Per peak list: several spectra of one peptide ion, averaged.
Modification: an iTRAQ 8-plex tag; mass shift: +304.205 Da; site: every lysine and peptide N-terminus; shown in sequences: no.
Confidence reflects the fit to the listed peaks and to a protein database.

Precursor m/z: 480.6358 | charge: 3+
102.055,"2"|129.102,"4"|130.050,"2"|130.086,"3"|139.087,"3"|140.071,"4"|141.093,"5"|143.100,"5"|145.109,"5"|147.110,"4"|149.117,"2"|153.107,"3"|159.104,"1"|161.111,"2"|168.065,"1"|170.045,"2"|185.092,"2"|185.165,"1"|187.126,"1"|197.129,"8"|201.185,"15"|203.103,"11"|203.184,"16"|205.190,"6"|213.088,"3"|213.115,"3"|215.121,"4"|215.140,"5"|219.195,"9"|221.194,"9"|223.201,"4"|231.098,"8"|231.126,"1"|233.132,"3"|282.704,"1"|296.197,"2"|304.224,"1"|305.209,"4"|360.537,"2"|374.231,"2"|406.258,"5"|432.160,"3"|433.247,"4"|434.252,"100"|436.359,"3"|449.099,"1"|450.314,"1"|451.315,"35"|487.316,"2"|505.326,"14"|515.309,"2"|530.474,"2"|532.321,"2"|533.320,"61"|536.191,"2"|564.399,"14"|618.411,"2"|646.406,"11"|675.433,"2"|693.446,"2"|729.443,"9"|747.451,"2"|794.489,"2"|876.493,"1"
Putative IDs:
- EVITELK (0.50)
- EVLTELK (0.50)
Leucine and isoleucine cannot be told apart here.
Annotation for the leading candidate: b1 434.252 | b2 533.320 | y1 451.315 | y2 564.399 | a2 505.326 | TE-CO internal 203.103 | b3 646.406 | b4-H2O 729.443 | TE internal 231.098 | IT-H2O internal 197.129 | a1 406.258 | IT internal 215.140 | cleaved tag 305.209 | TE-H2O internal 213.088 | a3 618.411 | y4 794.489 | b2-H2O 515.309 | b4 747.451 | y3 693.446 | y3-H2O 675.433 | imm. E 102.055 | b5 876.493 | y2^2+ 282.704

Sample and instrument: Taxonomy: Arabidopsis thaliana. Precursor fragmentation: HCD.